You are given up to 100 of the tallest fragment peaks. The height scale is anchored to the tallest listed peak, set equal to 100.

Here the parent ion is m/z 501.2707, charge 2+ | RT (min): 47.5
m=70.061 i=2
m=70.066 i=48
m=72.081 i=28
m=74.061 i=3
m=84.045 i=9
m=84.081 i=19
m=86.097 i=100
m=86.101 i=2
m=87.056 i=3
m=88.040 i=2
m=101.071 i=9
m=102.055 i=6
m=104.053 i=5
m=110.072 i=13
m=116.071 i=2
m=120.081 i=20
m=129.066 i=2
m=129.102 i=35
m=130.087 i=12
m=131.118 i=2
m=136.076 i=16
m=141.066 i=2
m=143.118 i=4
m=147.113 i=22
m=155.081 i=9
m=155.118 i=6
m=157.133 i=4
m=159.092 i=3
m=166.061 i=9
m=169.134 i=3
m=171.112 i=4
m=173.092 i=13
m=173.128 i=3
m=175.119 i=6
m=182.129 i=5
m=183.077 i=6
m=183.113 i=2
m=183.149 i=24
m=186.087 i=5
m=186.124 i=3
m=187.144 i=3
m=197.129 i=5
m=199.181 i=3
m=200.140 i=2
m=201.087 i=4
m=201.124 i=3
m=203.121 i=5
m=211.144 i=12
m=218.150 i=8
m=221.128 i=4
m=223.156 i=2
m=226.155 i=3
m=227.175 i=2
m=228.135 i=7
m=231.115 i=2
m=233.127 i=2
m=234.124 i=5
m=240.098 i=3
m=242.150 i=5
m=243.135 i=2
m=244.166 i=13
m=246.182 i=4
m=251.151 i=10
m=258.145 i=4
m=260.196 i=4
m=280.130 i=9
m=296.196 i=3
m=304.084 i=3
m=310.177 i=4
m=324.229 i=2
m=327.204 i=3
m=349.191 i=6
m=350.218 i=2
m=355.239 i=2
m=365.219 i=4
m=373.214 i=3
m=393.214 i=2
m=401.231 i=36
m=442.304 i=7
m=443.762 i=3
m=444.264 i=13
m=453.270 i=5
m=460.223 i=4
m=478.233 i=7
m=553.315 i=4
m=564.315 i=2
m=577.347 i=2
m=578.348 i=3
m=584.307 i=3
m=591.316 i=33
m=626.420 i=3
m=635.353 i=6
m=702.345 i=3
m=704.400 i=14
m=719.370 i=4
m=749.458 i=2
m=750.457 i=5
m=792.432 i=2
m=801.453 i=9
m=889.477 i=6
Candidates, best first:
  EAPLLEMAK 99%
Mass error: +0.5 ppm
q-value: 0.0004
Precursor neutral mass: 1000.527 Da
Order not fixed by the main ion series: E1-A2
Annotation:
70.066 → imm(P)
84.045 → imm(E-H2O)
84.081 → imm(K-NH3)
86.097 → imm(L/I)
102.055 → a1
104.053 → imm(M)
129.102 → y1-H2O
130.087 → y1-NH3
147.113 → y1
173.092 → a2
183.077 → b2-H2O
183.149 → int(PL-CO)
199.181 → int(LL-CO)
200.140 → y2-H2O
201.087 → b2
201.124 → y2-NH3
211.144 → int(PL)
218.150 → y2
227.175 → int(LL)
243.135 → int(LE)
280.130 → b3-H2O
324.229 → int(PLL)
349.191 → y3
393.214 → b4-H2O
401.231 → y7 2+
453.270 → int(PLLE)
460.223 → y4-H2O
478.233 → y4
591.316 → y5
704.400 → y6
801.453 → y7

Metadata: The analysed material came from Maribacter sp. MAR_2009_72. The sample: strain: MAR_2009_72 (DSM 29384); material: cells; medium: HaHa_100V with 0.3 g/L casamino acids; treatment: galactose; dose: 2 g/L; time: harvest at OD600 0.25. Proteolysis was carried out with trypsin. The fragmentation method was HCD, and the measurements were made on Q Exactive HF.